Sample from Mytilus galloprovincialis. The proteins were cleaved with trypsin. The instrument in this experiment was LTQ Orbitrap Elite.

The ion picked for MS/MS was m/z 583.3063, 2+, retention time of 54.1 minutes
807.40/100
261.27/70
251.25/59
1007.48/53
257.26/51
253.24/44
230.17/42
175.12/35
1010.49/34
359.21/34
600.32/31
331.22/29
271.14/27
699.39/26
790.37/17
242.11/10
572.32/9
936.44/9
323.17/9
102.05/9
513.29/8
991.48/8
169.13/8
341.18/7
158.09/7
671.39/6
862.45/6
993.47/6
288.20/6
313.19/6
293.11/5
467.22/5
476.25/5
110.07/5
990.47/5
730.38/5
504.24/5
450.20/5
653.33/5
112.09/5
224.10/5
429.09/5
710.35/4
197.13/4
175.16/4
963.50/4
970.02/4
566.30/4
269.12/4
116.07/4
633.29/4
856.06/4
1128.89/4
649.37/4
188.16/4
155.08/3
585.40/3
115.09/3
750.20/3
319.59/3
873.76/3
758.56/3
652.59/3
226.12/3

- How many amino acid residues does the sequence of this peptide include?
  Length: 8 residues.

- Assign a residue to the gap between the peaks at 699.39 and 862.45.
  The gap comes to 163.06. The residue that fits is tyrosine (Y), residue mass 163.06.

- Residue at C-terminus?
  It is arginine (R).

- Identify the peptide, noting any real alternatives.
  [TMT6plex]-EPGSVYER (0.99)

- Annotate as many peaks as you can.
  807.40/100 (y7)
261.27/70 (none)
251.25/59 (none)
1007.48/53 (none)
257.26/51 (none)
253.24/44 (none)
230.17/42 (cleaved tag)
175.12/35 (y1)
1010.49/34 (none)
359.21/34 (b1)
600.32/31 (b4)
331.22/29 (a1)
271.14/27 (none)
699.39/26 (b5)
790.37/17 (y7-NH3)
242.11/10 (internal PGS)
572.32/9 (a4)
936.44/9 (none)
323.17/9 (none)
102.05/9 (imm E)
513.29/8 (b3)
991.48/8 (b7)
169.13/8 (none)
341.18/7 (internal PGSV)
158.09/7 (y1-NH3)
671.39/6 (a5)
862.45/6 (b6)
993.47/6 (none)
288.20/6 (none)
313.19/6 (none)
293.11/5 (none)
467.22/5 (y3)
476.25/5 (none)
110.07/5 (none)
990.47/5 (none)
730.38/5 (none)
504.24/5 (internal PGSVY)
450.20/5 (y3-NH3)
653.33/5 (y5)
112.09/5 (imm R-NH3)
224.10/5 (internal PGS-H2O)
429.09/5 (none)
710.35/4 (y6)
197.13/4 (none)
175.16/4 (none)
963.50/4 (a7)
970.02/4 (none)
566.30/4 (y4)
269.12/4 (none)
116.07/4 (none)
633.29/4 (internal PGSVYE)
856.06/4 (none)
1128.89/4 (none)
649.37/4 (none)
188.16/4 (none)
155.08/3 (none)
585.40/3 (none)
115.09/3 (none)
750.20/3 (none)
319.59/3 (none)
873.76/3 (none)
758.56/3 (none)
652.59/3 (none)
226.12/3 (none)

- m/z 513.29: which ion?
  The peak at m/z 513.29 belongs to b3, i.e. the first 3 residues (EPG), charge 1+.

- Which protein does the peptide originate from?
  Solute carrier family 66 member 2 (MGAL_10B059205, A0A8B6E042), residues 650 to 657.

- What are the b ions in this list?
  b1, b3, b4, b5, b6 and b7.